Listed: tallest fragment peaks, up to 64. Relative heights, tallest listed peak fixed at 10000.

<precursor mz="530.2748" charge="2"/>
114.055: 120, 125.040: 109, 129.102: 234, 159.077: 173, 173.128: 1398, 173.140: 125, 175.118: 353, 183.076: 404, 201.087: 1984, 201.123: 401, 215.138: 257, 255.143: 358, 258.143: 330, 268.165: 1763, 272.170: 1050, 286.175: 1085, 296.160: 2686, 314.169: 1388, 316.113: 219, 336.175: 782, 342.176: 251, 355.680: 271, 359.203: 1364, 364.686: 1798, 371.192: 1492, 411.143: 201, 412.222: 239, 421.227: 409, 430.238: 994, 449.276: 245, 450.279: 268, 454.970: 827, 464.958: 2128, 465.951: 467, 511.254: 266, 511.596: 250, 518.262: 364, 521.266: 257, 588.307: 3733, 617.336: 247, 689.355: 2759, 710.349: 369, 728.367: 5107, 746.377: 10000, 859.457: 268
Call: [Acetyl]-ASLGTGTASPR [99%]
Theoretical neutral mass: 1058.5356 Da
Error: -0.6 ppm
Taxon: Homo sapiens
Neutral mass: 1058.535 Da
Order taken from the database: G6-T7
Fragment annotation: 114.055 (b1), 159.077 (internal-GT), 173.128 (internal-SL-CO), 175.118 (y1), 183.076 (b2-H2O), 201.087 (b2), 201.123 (internal-SL), 255.143 (y2-NH3), 258.143 (internal-SLG), 272.170 (y2), 286.175 (a3), 296.160 (b3-H2O), 314.169 (b3), 336.175 (y7-H2O²⁺), 342.176 (y3-NH3), 359.203 (y3), 364.686 (y8-H2O²⁺), 371.192 (b4), 421.227 (y9-H2O²⁺), 430.238 (y4), 511.254 (b6-H2O), 521.266 (precursor-H2O²⁺), 588.307 (y6), 689.355 (y7), 728.367 (y8-H2O), 746.377 (y8), 859.457 (y9)

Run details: The sample originates from Homo sapiens. For digestion, trypsin was used. Fragment ions were generated by HCD.